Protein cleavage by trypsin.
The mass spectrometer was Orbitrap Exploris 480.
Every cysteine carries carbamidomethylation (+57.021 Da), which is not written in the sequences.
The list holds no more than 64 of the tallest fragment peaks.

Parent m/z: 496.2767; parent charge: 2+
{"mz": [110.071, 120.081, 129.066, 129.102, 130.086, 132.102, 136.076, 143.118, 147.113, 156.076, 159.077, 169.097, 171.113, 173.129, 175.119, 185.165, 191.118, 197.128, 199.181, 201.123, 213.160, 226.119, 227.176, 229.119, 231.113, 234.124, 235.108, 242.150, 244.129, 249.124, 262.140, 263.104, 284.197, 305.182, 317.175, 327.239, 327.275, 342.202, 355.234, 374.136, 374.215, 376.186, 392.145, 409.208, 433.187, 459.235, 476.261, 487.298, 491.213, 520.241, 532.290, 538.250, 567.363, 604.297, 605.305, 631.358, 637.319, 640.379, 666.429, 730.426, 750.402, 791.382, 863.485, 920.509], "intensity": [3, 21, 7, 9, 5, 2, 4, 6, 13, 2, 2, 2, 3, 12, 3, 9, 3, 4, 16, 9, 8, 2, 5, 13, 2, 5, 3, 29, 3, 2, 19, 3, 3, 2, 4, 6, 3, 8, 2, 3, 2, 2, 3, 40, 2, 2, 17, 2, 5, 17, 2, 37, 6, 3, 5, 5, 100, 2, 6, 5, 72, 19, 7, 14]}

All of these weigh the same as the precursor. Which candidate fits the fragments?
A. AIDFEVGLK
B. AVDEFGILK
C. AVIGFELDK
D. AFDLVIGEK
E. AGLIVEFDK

Option E. Matched b and y ions by option: 2 for A, 3 for B, 6 for C, 2 for D and 11 for E.

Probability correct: 0.99
Ion assignments: y1 147.113; y2 262.140; y3 409.208; y4 538.250; y5 637.319; y6 750.402; y7 863.485; y8 920.509; b2 129.066; b3 242.150; b4 355.234; y1-18 129.102; y1-17 130.086; y2-18 244.129; y4-18 520.241; a4 327.239; internal GL-28 143.118; internal GL 171.113; internal IV-28 185.165; internal LI-28 199.181; internal VE-28 201.123; internal IV 213.160; internal LI 227.176; internal VE 229.119; internal FD-28 235.108; internal FD 263.104; internal GLI 284.197; internal IVE 342.202; internal EFD-18 374.136; internal VEF 376.186; internal EFD 392.145; internal VEFD 491.213; immonium F 120.081